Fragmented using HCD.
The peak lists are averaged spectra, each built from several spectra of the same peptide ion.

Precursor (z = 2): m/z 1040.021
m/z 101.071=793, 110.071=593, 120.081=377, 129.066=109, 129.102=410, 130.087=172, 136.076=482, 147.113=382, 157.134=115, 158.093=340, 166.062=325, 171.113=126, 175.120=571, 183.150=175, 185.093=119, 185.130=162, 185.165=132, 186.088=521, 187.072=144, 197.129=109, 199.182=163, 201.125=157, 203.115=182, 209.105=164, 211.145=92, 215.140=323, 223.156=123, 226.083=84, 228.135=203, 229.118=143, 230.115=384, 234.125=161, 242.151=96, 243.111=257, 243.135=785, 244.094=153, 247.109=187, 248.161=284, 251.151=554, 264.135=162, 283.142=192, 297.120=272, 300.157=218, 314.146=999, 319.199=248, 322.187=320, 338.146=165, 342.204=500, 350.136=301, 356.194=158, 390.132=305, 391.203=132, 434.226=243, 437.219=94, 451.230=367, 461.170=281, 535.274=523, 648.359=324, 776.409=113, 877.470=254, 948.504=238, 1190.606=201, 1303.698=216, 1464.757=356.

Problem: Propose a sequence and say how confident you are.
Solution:
- NAQYDALLNQATQITDATK: 99%

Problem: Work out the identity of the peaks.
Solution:
  147.113 y1 +K
  248.161 y2 +T
  319.199 y3 +A
  434.226 y4 +D
  535.274 y5 +T
  648.359 y6 +I
  877.470 y8 +TQ
  948.504 y9 +A
  1190.606 y11 +NQ
  1303.698 y12 +L
  186.088 b2 +NA
  314.146 b3 +Q
  129.102 y1-H2O
  130.087 y1-NH3
  297.120 b3-NH3
  158.093 a2
  300.157 int(DAL)
  350.136 int(YDA)
  356.194 int(LNQ)
  101.071 Q immonium
  136.076 Y immonium

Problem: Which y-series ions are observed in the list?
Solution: y1, y2, y3, y4, y5, y6, y8, y9, y11 and y12.